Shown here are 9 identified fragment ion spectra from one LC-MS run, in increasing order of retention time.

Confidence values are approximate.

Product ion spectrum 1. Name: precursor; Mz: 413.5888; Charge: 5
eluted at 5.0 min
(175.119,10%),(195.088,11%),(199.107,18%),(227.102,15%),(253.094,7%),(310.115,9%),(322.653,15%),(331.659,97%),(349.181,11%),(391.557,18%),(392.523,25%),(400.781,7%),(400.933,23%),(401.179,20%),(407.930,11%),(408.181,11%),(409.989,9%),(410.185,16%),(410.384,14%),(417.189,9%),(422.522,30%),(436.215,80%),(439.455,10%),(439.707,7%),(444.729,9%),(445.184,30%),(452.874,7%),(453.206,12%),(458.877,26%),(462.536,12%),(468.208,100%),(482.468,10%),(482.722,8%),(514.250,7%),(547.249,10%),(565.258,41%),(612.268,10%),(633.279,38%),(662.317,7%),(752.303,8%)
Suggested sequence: HGDGGRHGDGYRHPESSSR
Certainty: 0.99
Modified residues: none
Elemental formula: C82H122N34O30
Precursor neutral mass: 2062.908 Da
Labelled peaks: 175.119 y1, 195.088 b2, 199.107 internal PE-CO, 227.102 internal PE, 310.115 b3, 322.653 y6-H2O²⁺, 331.659 y6²⁺, 349.181 y3, 392.523 y10³⁺, 409.989 precursor-H2O⁵⁺, 410.185 precursor-NH3⁵⁺, 410.384 precursor-NH3⁵⁺ iso1, 422.522 b12³⁺, 436.215 y4, 445.184 b9²⁺, 468.208 b13³⁺, 514.250 internal GYRH, 547.249 y5-H2O, 565.258 y5, 633.279 b12²⁺, 662.317 y6

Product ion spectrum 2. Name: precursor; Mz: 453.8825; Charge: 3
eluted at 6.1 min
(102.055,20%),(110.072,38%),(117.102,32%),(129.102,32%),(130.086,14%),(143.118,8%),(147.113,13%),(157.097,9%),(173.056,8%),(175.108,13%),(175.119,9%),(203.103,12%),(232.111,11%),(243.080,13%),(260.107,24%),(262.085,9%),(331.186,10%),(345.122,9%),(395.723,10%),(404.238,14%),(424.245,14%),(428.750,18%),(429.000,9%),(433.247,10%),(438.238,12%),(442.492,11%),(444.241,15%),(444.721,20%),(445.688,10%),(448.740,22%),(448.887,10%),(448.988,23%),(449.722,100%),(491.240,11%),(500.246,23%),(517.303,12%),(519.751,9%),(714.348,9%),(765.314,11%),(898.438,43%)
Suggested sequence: VC(cam)TTPSSGHAASGK
Certainty: 0.90
Modified residues: carbamidomethylation on C2
Elemental formula: C54H90N18O21S
Precursor neutral mass: 1358.626 Da
Labelled peaks: 110.072 imm. H, 129.102 y1-H2O, 130.086 y1-NH3, 147.113 y1, 175.108 internal TT-CO, 203.103 internal TT, 232.111 a2, 260.107 b2, 262.085 internal C(cam)T, 449.722 y10²⁺, 491.240 y11-H2O²⁺, 500.246 y11²⁺, 714.348 y8, 898.438 y10

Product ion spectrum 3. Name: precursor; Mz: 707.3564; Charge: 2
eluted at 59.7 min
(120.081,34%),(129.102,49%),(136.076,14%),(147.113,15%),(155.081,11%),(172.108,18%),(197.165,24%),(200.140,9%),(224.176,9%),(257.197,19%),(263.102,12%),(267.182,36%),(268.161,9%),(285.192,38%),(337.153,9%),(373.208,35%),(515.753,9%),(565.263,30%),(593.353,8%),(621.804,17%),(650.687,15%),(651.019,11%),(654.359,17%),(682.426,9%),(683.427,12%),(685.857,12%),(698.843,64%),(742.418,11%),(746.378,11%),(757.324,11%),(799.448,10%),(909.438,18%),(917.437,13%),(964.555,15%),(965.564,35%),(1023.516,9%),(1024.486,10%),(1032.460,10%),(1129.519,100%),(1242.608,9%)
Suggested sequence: (carb)-KLPDGMDQLPEK
Certainty: 0.99
Modified residues: carbamylation on the N-terminus
Elemental formula: C60H100N16O21S
Precursor neutral mass: 1412.698 Da
Labelled peaks: 129.102 y1-H2O, 147.113 y1, 172.108 b1, 257.197 a2, 267.182 b2-H2O, 285.192 b2, 373.208 y3, 565.263 y10²⁺, 621.804 y11²⁺, 698.843 precursor-NH3²⁺, 917.437 y8, 1032.460 y9, 1129.519 y10, 1242.608 y11

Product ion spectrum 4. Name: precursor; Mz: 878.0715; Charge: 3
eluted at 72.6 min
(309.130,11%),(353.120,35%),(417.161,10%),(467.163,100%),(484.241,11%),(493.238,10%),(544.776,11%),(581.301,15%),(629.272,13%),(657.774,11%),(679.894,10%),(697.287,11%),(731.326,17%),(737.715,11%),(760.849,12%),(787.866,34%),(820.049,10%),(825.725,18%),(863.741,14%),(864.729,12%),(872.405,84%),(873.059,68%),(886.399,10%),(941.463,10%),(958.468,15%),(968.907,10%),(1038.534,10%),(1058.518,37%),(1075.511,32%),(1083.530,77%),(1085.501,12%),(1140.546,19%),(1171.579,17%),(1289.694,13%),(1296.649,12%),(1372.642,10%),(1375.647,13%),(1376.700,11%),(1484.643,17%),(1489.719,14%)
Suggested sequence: (carb)-DGHNPTGNGLHNGFLTASSLDSYSK
Certainty: 0.90
Modified residues: carbamylation on the N-terminus
Elemental formula: C111H166N34O41
Precursor neutral mass: 2631.193 Da
Labelled peaks: 309.130 internal GHN, 353.120 b3, 467.163 b4, 484.241 y4, 629.272 b12²⁺, 657.774 b13²⁺, 731.326 b14²⁺, 787.866 b15²⁺, 872.405 precursor-NH3³⁺, 886.399 y8, 1058.518 y10, 1083.530 y21²⁺, 1140.546 y22²⁺, 1171.579 y11, 1375.647 y13, 1489.719 y14

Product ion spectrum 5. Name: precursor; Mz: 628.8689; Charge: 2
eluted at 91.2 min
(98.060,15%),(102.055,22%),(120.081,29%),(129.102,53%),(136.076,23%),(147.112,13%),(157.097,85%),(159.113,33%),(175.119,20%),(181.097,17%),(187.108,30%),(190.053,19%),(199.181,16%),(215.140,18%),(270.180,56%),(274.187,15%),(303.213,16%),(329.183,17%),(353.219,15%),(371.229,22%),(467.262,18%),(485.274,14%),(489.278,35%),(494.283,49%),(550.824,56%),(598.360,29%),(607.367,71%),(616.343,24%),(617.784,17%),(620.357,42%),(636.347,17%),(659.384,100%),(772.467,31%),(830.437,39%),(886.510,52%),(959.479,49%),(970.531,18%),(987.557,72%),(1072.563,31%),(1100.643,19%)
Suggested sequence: (carb)-LLTNLGLGERK
Certainty: 0.99
Modified residues: carbamylation on the N-terminus
Elemental formula: C54H97N17O17
Precursor neutral mass: 1255.723 Da
Labelled peaks: 102.055 imm. E, 129.102 a1, 147.112 y1, 157.097 b1, 215.140 internal LT, 270.180 b2, 303.213 y2, 329.183 internal LTN, 353.219 b3-H2O, 371.229 b3, 467.262 b4-H2O, 485.274 b4, 489.278 y4, 494.283 y9²⁺, 550.824 y10²⁺, 598.360 b5, 620.357 precursor-NH3²⁺, 659.384 y6, 772.467 y7, 886.510 y8, 970.531 y9-NH3, 987.557 y9, 1100.643 y10

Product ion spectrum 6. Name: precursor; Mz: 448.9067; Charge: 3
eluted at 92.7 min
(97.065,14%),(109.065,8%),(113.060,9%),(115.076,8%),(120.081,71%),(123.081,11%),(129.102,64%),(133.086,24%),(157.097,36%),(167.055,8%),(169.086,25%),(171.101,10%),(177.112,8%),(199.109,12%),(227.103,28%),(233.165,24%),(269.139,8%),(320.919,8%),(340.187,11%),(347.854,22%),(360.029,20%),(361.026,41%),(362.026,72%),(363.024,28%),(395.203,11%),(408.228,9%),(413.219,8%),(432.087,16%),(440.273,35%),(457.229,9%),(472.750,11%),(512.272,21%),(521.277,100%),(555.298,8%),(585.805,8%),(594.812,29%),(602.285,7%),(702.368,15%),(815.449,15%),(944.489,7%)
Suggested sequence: (carb)-LFPELFDHRK
Certainty: 0.99
Modified residues: carbamylation on the N-terminus
Elemental formula: C63H93N17O16
Precursor neutral mass: 1343.698 Da
Labelled peaks: 120.081 imm. F, 129.102 a1, 157.097 b1, 199.109 internal PE-CO, 227.103 internal PE, 340.187 internal PEL, 347.854 y8³⁺, 408.228 y6²⁺, 440.273 y3, 472.750 y7²⁺, 512.272 y8-H2O²⁺, 521.277 y8²⁺, 555.298 y4, 585.805 y9-H2O²⁺, 594.812 y9²⁺, 602.285 internal PELFD, 702.368 y5, 815.449 y6, 944.489 y7

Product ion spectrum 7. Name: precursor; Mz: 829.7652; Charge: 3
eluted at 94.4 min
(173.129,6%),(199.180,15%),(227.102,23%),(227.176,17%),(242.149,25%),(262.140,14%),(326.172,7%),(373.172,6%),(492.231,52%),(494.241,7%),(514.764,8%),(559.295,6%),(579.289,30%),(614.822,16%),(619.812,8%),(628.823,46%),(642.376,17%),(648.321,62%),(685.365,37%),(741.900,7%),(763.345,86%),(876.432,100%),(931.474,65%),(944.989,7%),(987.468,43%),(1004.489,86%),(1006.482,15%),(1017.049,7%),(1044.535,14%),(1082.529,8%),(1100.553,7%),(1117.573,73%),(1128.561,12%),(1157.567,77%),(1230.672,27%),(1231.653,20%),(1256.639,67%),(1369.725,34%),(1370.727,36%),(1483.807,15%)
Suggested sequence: KLAESLSSDPEVLLQIDGVTEDK isolated at M+1
Certainty: 0.90
Modified residues: none
Elemental formula: C107H180N26O41
Precursor neutral mass: 2486.274 Da (M+1 peak)
Labelled peaks: 199.180 internal LL-CO, 227.102 internal PE, 227.176 internal LL, 242.149 internal LQ, 262.140 y2, 326.172 internal PEV, 373.172 y3-H2O, 492.231 y4, 514.764 b10²⁺, 559.295 y10²⁺, 579.289 b11²⁺, 619.812 b12-H2O²⁺, 628.823 b12²⁺, 648.321 y6, 685.365 b13²⁺, 741.900 b14²⁺, 763.345 y7, 876.432 y8, 931.474 b9, 987.468 y9-NH3, 1004.489 y9, 1100.553 y10-NH3, 1117.573 y10, 1157.567 b11, 1256.639 b12, 1369.725 b13, 1370.727 b13 iso1

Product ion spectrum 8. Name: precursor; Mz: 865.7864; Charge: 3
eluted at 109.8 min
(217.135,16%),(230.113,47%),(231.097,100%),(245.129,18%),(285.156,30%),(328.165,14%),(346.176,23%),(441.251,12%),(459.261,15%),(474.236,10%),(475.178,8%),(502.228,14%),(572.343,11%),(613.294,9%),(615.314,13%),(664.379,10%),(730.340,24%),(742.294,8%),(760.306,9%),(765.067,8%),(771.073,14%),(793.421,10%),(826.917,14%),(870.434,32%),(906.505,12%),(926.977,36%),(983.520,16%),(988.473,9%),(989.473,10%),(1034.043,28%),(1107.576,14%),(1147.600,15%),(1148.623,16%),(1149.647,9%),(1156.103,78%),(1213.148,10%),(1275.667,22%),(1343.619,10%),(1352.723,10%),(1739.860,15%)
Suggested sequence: (carb)-QIPFTILSGDQGFLELENQFKK
Certainty: 0.99
Modified residues: carbamylation on the N-terminus
Elemental formula: C119H183N29O36
Precursor neutral mass: 2594.337 Da
Labelled peaks: 217.135 internal PF-CO, 245.129 internal PF, 285.156 b2, 328.165 internal PFT-H2O, 346.176 internal PFT, 459.261 internal IPFT, 572.343 internal PFTIL, 613.294 b5-NH3, 664.379 y5, 771.073 y20³⁺, 793.421 y6, 826.917 y14²⁺, 870.434 y15²⁺, 906.505 y7, 926.977 y16²⁺, 983.520 y17²⁺, 1034.043 y18²⁺, 1107.576 y19²⁺, 1148.623 y9, 1156.103 y20²⁺, 1352.723 y11, 1739.860 y15

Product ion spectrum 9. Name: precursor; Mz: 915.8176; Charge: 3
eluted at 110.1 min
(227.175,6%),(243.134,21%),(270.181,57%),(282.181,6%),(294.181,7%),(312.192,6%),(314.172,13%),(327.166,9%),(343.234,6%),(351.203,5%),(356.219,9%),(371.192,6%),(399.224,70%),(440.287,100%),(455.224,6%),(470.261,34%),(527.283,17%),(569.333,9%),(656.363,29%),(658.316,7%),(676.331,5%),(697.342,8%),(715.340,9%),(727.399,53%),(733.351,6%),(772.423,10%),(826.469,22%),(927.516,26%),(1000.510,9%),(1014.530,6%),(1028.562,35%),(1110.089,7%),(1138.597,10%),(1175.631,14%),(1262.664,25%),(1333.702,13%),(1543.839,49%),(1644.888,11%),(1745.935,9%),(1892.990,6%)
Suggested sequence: (carb)-LLEAGPTQFTTPLASFTTVASEPPVK
Certainty: 0.99
Modified residues: carbamylation on the N-terminus
Elemental formula: C125H197N29O40
Precursor neutral mass: 2744.431 Da
Labelled peaks: 243.134 internal LE, 270.181 b2, 282.181 internal PLA, 294.181 internal PPV, 312.192 internal TPL, 314.172 internal LEA, 327.166 internal PTQ, 343.234 y3, 371.192 internal LEAG, 399.224 b3, 440.287 y4, 470.261 b4, 527.283 b5, 569.333 y5, 656.363 y6, 676.331 internal PTQFTT, 727.399 y7, 772.423 y15²⁺, 826.469 y8, 927.516 y9, 1000.510 b9, 1028.562 y10, 1110.089 y21²⁺, 1138.597 y22²⁺, 1175.631 y11, 1262.664 y12, 1333.702 y13, 1543.839 y15, 1644.888 y16, 1745.935 y17, 1892.990 y18

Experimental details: In terms of species, the sample is from Homo sapiens. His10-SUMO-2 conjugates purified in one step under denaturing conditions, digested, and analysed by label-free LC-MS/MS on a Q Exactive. Recorded for this sample: strain: U2OS; treatment: untreated; time: 0 h; extract: His10-SUMO-2 conjugate purification (denaturing). The digest was prepared with trypsin. The data were collected using HCD fragmentation.